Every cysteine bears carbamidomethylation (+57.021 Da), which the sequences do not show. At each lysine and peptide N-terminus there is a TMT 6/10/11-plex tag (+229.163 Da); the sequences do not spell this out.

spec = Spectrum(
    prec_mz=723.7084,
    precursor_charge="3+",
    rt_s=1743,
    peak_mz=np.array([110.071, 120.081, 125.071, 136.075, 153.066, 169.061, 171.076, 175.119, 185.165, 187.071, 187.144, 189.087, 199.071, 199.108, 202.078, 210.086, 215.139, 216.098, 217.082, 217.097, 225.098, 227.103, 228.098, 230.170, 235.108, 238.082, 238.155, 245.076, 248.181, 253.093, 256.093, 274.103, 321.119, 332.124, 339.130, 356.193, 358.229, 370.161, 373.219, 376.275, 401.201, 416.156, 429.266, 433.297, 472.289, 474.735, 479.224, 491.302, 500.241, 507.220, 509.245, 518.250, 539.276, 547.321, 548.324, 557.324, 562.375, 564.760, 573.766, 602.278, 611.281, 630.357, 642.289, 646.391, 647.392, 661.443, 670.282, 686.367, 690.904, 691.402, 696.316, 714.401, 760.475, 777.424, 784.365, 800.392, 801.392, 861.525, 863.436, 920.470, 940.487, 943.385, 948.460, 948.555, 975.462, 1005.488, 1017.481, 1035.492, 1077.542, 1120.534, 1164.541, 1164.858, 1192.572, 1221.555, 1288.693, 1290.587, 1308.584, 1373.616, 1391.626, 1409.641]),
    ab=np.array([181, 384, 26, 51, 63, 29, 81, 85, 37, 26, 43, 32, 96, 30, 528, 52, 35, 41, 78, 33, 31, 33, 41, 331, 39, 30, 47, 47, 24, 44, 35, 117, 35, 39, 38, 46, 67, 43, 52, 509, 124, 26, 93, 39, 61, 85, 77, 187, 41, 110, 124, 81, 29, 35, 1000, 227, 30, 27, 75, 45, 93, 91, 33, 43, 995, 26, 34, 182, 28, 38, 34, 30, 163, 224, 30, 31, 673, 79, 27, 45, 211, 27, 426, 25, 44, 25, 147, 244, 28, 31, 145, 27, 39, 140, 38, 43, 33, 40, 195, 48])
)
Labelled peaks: 120.081 immonium F, 169.061 EG-H2O internal, 171.076 ST-H2O internal, 187.071 EG internal, 187.144 TI-CO internal, 189.087 ST internal, 199.071 SE-H2O internal, 215.139 TI internal, 217.082 SE internal, 217.097 FS-H2O internal, 230.170 cleaved tag, 235.108 FS internal, 245.076 ED internal, 256.093 SEG-H2O internal, 274.103 SEG internal, 358.229 b_1, 376.275 y_1, 429.266 b_2, 491.302 y_2, 548.324 y_3, 557.324 b_3, 647.392 y_4, 686.367 b_4, 760.475 y_5, 784.365 b_5-NH3, 801.392 b_5, 861.525 y_6, 920.470 a_6, 948.460 b_6, 948.555 y_7, 1017.481 b_7-H2O, 1035.492 b_7, 1164.541 b_8, 1221.555 b_9, 1290.587 b_10-H2O, 1308.584 b_10, 1391.626 b_11-H2O, 1409.641 b_11
Sequence: QAQEDFSEGSTIVGDK (prob. 0.99)
Modified residues: only the fixed ones
Chemical formula: C87[13C]8H151N21[15N]2O34
Theoretical neutral mass: 2168.1003 Da
Precursor mass error: +1.4 ppm
Explained intensity: 65%
Bonds covered: 15 of 15
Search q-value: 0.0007
Measured neutral mass: 2168.103 Da
Order taken from the database: none

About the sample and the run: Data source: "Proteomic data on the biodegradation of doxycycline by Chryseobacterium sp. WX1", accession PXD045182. Material from Chryseobacterium sp. P567 was analysed. Sample conditions: strain: WX1; material: cells; time: 24 h; medium: doxycycline degradation medium. Digestion enzyme: trypsin. Fragmentation was carried out by HCD, with Orbitrap Exploris 480 as the instrument.